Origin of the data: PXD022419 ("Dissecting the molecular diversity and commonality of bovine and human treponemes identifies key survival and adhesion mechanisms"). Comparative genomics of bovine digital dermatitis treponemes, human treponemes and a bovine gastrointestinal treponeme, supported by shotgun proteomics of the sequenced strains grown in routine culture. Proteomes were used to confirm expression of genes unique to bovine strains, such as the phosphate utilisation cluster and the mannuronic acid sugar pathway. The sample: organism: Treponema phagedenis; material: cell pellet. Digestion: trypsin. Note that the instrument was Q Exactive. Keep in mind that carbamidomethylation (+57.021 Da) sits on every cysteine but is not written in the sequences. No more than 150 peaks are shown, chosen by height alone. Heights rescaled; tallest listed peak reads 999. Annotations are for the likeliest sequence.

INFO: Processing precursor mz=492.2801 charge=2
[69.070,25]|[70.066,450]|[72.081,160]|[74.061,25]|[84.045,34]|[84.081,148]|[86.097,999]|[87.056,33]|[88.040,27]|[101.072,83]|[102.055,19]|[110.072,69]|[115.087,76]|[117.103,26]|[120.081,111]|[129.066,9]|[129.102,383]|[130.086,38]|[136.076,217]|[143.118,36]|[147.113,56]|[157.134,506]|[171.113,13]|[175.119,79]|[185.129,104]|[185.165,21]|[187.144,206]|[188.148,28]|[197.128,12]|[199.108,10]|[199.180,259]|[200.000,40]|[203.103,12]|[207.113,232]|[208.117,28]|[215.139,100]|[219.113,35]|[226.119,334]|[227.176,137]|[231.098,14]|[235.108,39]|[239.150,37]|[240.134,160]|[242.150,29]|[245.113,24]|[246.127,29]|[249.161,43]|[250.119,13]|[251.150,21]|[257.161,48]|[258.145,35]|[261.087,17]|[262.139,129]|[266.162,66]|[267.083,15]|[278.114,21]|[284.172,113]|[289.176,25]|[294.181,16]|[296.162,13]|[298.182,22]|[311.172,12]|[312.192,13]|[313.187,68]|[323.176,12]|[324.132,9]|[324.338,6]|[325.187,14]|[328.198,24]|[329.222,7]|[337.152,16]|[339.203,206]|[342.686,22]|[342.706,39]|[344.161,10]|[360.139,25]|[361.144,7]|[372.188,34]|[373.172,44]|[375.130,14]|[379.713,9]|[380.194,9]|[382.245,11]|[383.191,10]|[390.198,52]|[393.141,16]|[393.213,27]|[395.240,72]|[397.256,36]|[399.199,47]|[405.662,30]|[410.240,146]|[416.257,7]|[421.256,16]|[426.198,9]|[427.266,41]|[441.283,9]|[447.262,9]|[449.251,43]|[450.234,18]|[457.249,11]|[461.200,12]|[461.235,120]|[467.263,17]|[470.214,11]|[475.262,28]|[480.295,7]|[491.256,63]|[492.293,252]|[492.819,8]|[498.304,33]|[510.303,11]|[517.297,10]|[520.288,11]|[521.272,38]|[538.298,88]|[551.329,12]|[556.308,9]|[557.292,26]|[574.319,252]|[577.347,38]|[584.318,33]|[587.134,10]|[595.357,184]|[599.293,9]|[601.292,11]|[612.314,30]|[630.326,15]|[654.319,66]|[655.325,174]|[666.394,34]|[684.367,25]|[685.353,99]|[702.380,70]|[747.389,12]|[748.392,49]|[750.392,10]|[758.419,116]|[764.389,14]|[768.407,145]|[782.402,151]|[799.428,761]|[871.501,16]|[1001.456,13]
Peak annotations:
mz,ion
70.066,imm P
84.045,imm Q-NH3
84.081,imm K-NH3
86.097,imm L/I
88.040,imm D
101.072,imm Q
157.134,a2
185.129,b2
226.119,internal PQ
242.150,internal QL
245.113,y2-NH3
257.161,internal QK
262.139,y2
313.187,internal QLA
328.198,internal AQK
339.203,internal LPQ
342.686,y6-H2O++
372.188,y3-H2O
373.172,y3-NH3
382.245,a4
390.198,y3
393.213,b4-NH3
410.240,b4
441.283,internal LAQK
461.235,y4
538.298,internal PQLAQ
556.308,y5-H2O
557.292,y5-NH3
574.319,y5
666.394,internal PQLAQK
684.367,y6-H2O
685.353,y6-NH3
702.380,y6
782.402,y7-NH3
799.428,y7
Possible sequences: {"ALPQLAQKD": "firm, 99%"}
Modifications: none; Chemical formula: C43H74N12O14; Monoisotopic mass: 982.5447 Da; Bond coverage: 6 of 8; Residues the ladder does not order: A1-L2, K8-D9
Probably mixed in: ILYPTIHK/2 at m/z 492.80, with y1 147.113, b2 227.176, y2 284.172, y3 397.256, y4 498.304, y5 595.357, y6 758.419, y7 871.501